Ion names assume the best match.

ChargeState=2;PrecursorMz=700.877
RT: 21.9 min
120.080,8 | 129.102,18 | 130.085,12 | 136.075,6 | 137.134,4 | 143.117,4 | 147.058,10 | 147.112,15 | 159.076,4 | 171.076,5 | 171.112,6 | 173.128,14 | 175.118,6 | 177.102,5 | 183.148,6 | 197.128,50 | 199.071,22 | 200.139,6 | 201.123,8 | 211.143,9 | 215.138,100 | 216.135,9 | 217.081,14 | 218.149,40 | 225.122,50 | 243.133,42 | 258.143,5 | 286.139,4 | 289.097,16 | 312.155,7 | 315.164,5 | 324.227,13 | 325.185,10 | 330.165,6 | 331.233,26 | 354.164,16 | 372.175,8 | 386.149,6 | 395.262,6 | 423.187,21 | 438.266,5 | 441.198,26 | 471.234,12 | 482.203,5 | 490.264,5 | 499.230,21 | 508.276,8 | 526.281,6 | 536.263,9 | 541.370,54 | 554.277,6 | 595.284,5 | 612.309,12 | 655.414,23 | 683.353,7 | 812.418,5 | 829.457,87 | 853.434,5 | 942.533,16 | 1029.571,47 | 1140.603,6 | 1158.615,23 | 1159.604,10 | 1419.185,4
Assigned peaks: y1-H2O 129.10, y1-NH3 130.09, y1 147.11, int(PI-CO) 183.15, int(ES-H2O) 199.07, y2-H2O 200.14, y2-NH3 201.12, int(PI) 211.14, a2 215.14, int(ES) 217.08, y2 218.15, b2-H2O 225.12, b2 243.13, int(C[Propionamide]N) 289.10, int(LES-H2O) 312.16, int(PII) 324.23, int(NPI) 325.19, int(LES) 330.17, y3 331.23, b3-H2O 354.16, b3 372.18, int(C[Propionamide]NP) 386.15, int(PIIA) 395.26, int(NPII) 438.27, b4-H2O 441.20, int(IC[Propionamide]NP) 499.23, y5 541.37, b5-H2O 554.28, y6 655.41, y7 829.46, y8 942.53, y9 1029.57, y10-H2O 1140.60, y10 1158.62
Peptide call: ELESIC[Propionamide]NPIIAK
Match probability: 90%
Modified residues: propionamide on C6; Calculated mass: 1399.7381 Da; Intensity explained: 75%; Precursor neutral mass: 1399.739 Da; Order not shown by the fragments: E1-L2, P8-I9

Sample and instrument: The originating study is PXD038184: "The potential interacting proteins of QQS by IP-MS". Sample origin: Arabidopsis thaliana. The study looks for proteins that interact with QQS during Arabidopsis pollen development. Anther proteins from wild type and from plants overexpressing tagged QQS (35S:QQS-Flag or 35S:QQS-GFP) at flower stages 12-15 were immunoprecipitated with anti-Flag or GFP-Trap beads and analysed by mass spectrometry. Sample conditions: material: anthers; time: flower stage 12-15; extract: immunoprecipitate. The enzyme used for digestion was trypsin. Mass spectrometer: LTQ. Fragmentation method: HCD.